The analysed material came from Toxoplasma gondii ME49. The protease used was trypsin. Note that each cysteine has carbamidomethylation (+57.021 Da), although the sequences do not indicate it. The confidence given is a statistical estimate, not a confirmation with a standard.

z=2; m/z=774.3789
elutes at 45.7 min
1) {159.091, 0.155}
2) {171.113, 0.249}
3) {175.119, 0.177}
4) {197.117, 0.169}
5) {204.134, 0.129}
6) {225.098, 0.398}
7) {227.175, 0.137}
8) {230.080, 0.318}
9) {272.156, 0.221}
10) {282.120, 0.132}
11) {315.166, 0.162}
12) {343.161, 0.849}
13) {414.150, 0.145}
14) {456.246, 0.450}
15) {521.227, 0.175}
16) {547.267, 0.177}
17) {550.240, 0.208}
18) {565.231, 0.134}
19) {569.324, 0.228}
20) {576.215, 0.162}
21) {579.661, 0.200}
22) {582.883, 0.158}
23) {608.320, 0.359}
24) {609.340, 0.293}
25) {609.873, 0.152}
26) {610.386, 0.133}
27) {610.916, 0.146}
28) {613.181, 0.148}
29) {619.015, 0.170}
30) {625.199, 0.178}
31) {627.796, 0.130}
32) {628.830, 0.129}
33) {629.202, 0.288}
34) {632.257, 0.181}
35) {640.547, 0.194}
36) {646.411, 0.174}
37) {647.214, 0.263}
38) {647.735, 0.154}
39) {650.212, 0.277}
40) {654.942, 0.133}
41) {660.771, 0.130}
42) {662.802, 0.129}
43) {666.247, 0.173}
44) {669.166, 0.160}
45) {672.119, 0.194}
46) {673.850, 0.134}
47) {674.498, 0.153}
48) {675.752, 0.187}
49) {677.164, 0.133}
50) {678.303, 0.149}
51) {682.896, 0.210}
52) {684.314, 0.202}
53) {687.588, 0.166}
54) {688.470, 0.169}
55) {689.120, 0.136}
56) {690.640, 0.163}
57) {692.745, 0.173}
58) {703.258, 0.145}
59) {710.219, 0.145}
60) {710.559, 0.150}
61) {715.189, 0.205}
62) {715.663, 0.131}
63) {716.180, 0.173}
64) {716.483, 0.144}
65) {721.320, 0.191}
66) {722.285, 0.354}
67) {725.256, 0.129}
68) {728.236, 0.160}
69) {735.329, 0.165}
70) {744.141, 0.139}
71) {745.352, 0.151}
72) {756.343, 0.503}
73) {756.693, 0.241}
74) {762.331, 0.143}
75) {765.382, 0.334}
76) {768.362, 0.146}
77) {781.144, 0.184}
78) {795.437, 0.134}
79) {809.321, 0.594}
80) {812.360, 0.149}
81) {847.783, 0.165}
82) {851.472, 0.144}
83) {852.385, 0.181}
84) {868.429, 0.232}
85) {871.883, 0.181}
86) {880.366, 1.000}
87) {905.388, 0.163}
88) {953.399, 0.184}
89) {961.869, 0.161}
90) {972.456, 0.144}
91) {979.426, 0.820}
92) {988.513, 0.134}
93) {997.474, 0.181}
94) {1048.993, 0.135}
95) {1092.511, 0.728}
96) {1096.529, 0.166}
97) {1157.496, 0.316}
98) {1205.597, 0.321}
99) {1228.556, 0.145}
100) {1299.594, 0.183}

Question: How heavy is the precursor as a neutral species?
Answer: The value is 1546.743 Da, the product of (m/z − 1.00728) and 2.

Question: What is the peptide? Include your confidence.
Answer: NDLLLVASGDSQCR
ID confidence: 99%

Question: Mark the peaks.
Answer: 175.12 is y(1), 230.08 is b(2), 315.17 is a(3), 343.16 is b(3), 456.25 is b(4), 550.24 is y(4), 569.32 is b(5), 722.29 is y(6), 809.32 is y(7), 880.37 is y(8), 979.43 is y(9), 1092.51 is y(10), 1205.60 is y(11)

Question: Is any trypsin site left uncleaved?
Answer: None were missed.